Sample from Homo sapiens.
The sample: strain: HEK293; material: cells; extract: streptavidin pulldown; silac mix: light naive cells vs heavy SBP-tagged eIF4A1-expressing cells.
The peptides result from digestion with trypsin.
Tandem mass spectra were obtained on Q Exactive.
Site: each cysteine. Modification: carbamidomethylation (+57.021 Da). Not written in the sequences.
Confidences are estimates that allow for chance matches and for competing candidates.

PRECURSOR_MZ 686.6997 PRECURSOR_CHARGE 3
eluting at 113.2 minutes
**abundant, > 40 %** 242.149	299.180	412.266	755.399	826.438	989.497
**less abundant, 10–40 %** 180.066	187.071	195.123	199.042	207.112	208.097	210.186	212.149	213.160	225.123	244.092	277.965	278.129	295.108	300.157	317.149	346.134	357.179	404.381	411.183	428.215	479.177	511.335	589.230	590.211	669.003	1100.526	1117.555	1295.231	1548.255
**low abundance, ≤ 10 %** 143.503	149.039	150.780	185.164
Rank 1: IQDALSTVLQYAEDVLSGK(+8.01)
Match confidence: 0.99
Next best: none in contention
Modifications: a heavy SILAC label on K19
Calculated mass: 2057.0772 Da
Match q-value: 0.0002
Source protein: Eukaryotic translation initiation factor 3 subunit F (EIF3F, O00303)
Residues: 279-297
Protein's organism: Homo sapiens
Observed mass: 2057.077 Da
Order not shown by the fragments: I1-Q2, L5-L9, E13-D14, G18-K19
Annotated peaks: 299.18 -> y(3), 826.44 -> y(8), 989.50 -> y(9), 242.15 -> b(2), 412.27 -> y(4), 755.40 -> y(7), 1100.53 -> y(10)-17, 195.12 -> y(2)-17, 428.22 -> b(4), 212.15 -> y(2), 511.34 -> y(5), 357.18 -> b(3), 213.16 -> internal VL, 244.09 -> internal QD, 1117.56 -> y(10), 225.12 -> b(2)-17, 300.16 -> internal DAL, 479.18 -> internal YAED, 411.18 -> b(4)-17, 187.07 -> internal DA, 185.16 -> internal VL-28